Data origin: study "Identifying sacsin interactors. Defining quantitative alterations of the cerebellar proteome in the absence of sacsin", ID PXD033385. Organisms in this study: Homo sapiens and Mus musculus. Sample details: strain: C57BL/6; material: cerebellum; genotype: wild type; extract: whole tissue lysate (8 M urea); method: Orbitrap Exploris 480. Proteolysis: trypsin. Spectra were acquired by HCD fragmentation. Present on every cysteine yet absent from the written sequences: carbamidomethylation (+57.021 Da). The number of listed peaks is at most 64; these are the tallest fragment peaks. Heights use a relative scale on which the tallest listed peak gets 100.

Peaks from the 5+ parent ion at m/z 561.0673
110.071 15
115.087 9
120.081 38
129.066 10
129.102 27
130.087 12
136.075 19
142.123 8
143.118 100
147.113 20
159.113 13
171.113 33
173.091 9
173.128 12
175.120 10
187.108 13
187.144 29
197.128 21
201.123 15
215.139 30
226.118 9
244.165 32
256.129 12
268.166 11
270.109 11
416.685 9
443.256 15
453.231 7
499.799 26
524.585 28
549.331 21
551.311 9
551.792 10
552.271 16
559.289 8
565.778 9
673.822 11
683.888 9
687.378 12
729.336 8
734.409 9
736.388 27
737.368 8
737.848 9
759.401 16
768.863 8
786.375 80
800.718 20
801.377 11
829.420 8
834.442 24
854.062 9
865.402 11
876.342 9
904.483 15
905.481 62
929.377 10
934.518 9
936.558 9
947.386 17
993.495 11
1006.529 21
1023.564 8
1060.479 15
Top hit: GLACEERDVSLPQSEHKEPWFMR (confident)
Elemental formula: C121H185N35O38S2 | Theoretical neutral mass: 2800.3061 Da | Mass error: -2.1 ppm | Share of listed intensity explained: 35% | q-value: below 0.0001 | Species: Mus musculus | Measured neutral mass: 2800.300 Da
Ions assigned:
mz,ion
110.07,Imm-H
120.08,Imm-F
143.12,a2+
171.11,b2+
175.12,y1+
453.23,y3+
524.59,y12+++
565.78,y8++
673.82,y10++
729.34,y11-NH3++
737.85,y11++
786.38,y12++
800.72,y19+++
854.06,y20+++
865.40,y6+
993.50,y7+